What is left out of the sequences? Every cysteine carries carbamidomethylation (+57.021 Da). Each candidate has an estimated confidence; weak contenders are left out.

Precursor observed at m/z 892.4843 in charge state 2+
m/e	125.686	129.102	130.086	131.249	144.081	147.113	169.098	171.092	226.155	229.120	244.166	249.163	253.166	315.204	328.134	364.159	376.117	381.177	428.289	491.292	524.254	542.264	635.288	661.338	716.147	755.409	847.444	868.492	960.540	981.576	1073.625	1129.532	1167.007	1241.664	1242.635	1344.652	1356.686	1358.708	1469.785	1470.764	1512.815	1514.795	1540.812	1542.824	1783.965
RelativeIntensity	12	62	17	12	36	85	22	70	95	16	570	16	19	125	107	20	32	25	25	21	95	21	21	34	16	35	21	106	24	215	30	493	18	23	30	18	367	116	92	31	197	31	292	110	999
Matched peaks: y1 +K at 147.113; y2 +P at 244.166; y3 +A at 315.204; y4 +I at 428.289; y13 at 1514.795; b6 at 755.409; b7 +I at 868.492; b8 +I at 981.576; b8++ at 491.292; b10 +ME at 1241.664; b11 +D at 1356.686; b12 +I at 1469.785; b13 +A at 1540.812; y1-H2O at 129.102; y1-NH3 at 130.086; y2-H2O at 226.155; b2-NH3 at 253.166; a13 at 1512.815; precursor at 1783.965; AP internal at 169.098; DI internal at 229.120; MED internal at 376.117
Assignment: LRELNEIIMEDIAPK (0.99)
Mods: none
Mass error: -0.5 ppm
Share of listed intensity explained: 71%
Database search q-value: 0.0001
Organism: Trichoplusia ni

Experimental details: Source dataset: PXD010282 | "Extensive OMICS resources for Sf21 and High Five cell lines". The study's record names Spodoptera frugiperda and Trichoplusia ni. Sample conditions: strain: High Five; material: cells; extract: tryptic peptides, high pH reversed-phase prefractionated; method: MaxQuant Andromeda peak list, HCD FTMS. Proteins were subjected to digestion with trypsin. Fragment m/z values are singly charged equivalents where a charge could be assigned, and as recorded otherwise.